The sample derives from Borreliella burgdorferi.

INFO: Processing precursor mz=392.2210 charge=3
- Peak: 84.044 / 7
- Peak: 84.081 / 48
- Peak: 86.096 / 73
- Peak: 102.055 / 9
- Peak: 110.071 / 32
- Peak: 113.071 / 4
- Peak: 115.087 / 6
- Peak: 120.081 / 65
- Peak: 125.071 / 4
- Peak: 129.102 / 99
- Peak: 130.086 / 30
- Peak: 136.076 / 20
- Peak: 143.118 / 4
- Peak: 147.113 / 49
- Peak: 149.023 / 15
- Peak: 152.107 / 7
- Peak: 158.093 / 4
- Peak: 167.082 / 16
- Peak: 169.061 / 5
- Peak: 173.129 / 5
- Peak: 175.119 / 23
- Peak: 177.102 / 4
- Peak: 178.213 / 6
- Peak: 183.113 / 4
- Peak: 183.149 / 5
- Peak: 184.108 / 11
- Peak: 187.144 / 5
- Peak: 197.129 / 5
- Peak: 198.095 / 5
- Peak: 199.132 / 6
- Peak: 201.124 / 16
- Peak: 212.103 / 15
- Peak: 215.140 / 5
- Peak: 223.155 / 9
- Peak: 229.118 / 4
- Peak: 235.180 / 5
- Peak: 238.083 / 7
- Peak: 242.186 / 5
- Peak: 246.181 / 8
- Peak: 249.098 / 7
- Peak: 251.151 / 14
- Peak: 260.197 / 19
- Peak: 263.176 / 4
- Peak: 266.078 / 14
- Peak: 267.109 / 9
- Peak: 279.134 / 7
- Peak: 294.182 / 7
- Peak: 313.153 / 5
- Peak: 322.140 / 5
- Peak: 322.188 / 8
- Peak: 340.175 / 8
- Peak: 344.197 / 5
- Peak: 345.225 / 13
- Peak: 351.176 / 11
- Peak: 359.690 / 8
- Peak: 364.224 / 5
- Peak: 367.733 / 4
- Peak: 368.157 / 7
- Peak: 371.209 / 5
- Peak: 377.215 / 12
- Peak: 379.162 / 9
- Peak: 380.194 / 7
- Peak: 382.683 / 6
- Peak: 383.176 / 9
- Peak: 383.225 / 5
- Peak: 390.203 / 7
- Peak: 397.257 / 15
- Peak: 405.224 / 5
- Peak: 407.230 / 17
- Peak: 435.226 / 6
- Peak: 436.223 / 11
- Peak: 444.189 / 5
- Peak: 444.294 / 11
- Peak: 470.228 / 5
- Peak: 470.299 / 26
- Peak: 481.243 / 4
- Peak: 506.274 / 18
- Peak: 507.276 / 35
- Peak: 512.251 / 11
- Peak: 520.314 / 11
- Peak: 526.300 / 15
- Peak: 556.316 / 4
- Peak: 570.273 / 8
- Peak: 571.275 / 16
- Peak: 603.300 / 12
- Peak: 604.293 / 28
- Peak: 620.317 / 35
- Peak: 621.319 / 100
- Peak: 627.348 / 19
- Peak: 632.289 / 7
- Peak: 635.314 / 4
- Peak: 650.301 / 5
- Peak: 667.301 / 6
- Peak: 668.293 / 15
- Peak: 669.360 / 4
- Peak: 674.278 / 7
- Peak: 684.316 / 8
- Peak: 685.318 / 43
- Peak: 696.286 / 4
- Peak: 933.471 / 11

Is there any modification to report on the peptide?
Yes, report carbamidomethylation on C4.

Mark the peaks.
147.113 y1, 260.197 y2, 242.186 b2, 129.102 y1-18, 130.086 y1-17, 621.319 b5-17, 84.081 imm. K-17, 86.096 imm. L/I, 110.071 imm. H, 136.076 imm. Y

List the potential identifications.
{"KIVC[+57.0215]HYNLK": "probable, 90%"}

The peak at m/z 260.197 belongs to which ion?
m/z 260.197 is assigned as y2, that is, the last 2 residues (LK), charge 1+.

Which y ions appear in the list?
y1 and y2.